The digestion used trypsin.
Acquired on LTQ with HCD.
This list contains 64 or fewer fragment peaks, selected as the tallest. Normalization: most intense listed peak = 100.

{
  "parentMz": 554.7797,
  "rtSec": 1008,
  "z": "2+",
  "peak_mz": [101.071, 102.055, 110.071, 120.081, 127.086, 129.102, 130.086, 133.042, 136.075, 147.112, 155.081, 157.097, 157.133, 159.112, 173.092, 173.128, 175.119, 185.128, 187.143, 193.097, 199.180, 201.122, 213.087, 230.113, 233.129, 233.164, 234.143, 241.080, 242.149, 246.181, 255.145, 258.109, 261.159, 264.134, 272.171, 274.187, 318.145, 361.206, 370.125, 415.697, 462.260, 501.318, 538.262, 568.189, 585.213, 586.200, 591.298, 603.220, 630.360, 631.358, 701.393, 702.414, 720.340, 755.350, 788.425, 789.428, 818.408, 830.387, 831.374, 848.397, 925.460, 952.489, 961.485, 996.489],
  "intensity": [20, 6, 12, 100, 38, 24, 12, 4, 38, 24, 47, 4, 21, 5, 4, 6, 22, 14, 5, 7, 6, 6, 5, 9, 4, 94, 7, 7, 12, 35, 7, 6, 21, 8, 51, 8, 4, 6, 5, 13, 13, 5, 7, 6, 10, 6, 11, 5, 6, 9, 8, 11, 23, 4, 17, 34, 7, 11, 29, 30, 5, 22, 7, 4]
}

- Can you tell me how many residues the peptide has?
  Peptide length = 9 residues.

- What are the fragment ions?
    147.112 y1 +K
  246.181 y2 +V
  361.206 y3 +D
  462.260 y4 +T
  591.298 y5 +E
  720.340 y6 +E
  848.397 y7 +Q
  961.485 y8 +L
  261.159 b2 +FL
  129.102 y1-H2O
  130.086 y1-NH3
  830.387 y7-H2O
  831.374 y7-NH3
  415.697 y7-H2O(2+)
  233.164 a2
  230.113 int(QE-CO)
  242.149 int(LQ)
  258.109 int(QE)
  101.071 immonium Q
  102.055 immonium E
  120.081 immonium F

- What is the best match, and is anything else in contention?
  FLQEETDVK
How sure: confident
Probable co-eluting peptide: GPYSAEQVVR (2+, m/z 553.29): b2 155.081, y1 175.119, y2 274.187, b3 318.145, y5 630.360, y6 701.393, y7 788.425